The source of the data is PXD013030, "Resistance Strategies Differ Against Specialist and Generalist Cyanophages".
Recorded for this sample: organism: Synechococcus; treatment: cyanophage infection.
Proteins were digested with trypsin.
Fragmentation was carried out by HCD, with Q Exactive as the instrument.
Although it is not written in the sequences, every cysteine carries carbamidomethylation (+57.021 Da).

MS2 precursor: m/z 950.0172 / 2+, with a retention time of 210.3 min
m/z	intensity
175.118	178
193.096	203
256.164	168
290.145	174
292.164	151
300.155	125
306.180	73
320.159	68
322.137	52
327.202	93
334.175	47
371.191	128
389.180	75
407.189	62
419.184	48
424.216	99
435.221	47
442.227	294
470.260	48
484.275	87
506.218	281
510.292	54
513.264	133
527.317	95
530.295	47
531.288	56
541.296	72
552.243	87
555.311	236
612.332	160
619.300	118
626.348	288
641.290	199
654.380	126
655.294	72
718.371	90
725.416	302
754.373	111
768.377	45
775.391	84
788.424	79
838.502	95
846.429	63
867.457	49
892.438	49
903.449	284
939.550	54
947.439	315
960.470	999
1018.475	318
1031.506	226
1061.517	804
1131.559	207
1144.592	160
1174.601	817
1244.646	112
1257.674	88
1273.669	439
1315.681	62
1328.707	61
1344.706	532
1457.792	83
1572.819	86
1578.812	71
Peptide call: AALADIAVLTGGQVISEDR - 90%
Modifications: none
Monoisotopic mass: 1898.0109 Da
Intensity explained: 64%
Backbone bonds with an ion: 16 of 18
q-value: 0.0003
Matched peaks:
175.118	178	y1
193.096	203	n/a
256.164	168	b3
290.145	174	y2
292.164	151	n/a
300.155	125	int. LAD
306.180	73	n/a
320.159	68	n/a
322.137	52	n/a
327.202	93	b4
334.175	47	n/a
371.191	128	int. ALAD
389.180	75	n/a
407.189	62	n/a
419.184	48	y3
424.216	99	b5-18
435.221	47	n/a
442.227	294	b5
470.260	48	n/a
484.275	87	n/a
506.218	281	y4
510.292	54	n/a
513.264	133	n/a
527.317	95	a6
530.295	47	n/a
531.288	56	n/a
541.296	72	n/a
552.243	87	n/a
555.311	236	b6
612.332	160	n/a
619.300	118	y5
626.348	288	b7
641.290	199	n/a
654.380	126	n/a
655.294	72	n/a
718.371	90	y6
725.416	302	b8
754.373	111	n/a
768.377	45	n/a
775.391	84	n/a
788.424	79	n/a
838.502	95	b9
846.429	63	y7
867.457	49	n/a
892.438	49	n/a
903.449	284	y8
939.550	54	b10
947.439	315	n/a
960.470	999	y9
1018.475	318	n/a
1031.506	226	n/a
1061.517	804	y10
1131.559	207	n/a
1144.592	160	n/a
1174.601	817	y11
1244.646	112	n/a
1257.674	88	n/a
1273.669	439	y12
1315.681	62	n/a
1328.707	61	n/a
1344.706	532	y13
1457.792	83	y14
1572.819	86	y15
1578.812	71	n/a